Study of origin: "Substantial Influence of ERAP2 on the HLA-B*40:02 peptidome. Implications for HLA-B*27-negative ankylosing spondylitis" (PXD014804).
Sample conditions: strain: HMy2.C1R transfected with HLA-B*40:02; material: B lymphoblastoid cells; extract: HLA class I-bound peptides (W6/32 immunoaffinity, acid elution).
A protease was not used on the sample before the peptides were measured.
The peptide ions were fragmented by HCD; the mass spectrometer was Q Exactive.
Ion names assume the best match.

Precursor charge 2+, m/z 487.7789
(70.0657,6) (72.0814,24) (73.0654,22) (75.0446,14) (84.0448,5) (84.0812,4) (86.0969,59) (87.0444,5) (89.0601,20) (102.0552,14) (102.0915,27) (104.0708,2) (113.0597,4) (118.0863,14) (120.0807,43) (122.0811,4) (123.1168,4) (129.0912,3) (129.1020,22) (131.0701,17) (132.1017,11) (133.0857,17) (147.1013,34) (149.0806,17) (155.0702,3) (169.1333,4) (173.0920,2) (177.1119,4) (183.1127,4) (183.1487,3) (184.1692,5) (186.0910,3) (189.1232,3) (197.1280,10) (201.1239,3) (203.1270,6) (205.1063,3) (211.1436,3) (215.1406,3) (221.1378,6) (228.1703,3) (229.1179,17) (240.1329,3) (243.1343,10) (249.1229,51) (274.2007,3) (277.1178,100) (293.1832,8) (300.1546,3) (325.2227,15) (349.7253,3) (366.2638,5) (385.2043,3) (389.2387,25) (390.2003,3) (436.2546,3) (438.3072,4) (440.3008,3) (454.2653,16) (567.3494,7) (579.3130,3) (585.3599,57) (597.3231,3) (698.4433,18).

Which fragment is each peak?
70.07 is Imm-P, 72.08 is Imm-V, 84.04 is Imm-E-H2O, 84.08 is Imm-K-NH3, 86.10 is Imm-L/I, 102.06 is Imm-E, 120.08 is Imm-F, 132.10 is y(1), 169.13 is int PV-CO, 183.15 is int IP-CO, 197.13 is int PV, 211.14 is int IP, 228.17 is int VK, 243.13 is y(2)-H2O, 249.12 is a(2), 277.12 is b(2), 293.18 is y(5) 2+, 325.22 is int PVK, 349.73 is y(6) 2+, 389.24 is y(3), 390.20 is b(3), 438.31 is int IPVK, 454.27 is int PVKE, 567.35 is y(5)-H2O, 585.36 is y(5), 698.44 is y(6)

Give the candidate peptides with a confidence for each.
FEIPVKEL
Match probability: 90%
Could also be: none

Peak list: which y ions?
y1, y3, y5 and y6.

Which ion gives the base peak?
At m/z 277.1178: b(2), corresponding to the first 2 residues (FE), charge 1+.

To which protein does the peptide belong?
Glycerophosphocholine phosphodiesterase GPCPD1 (GPCPD1, Q9NPB8), residues 393 to 400.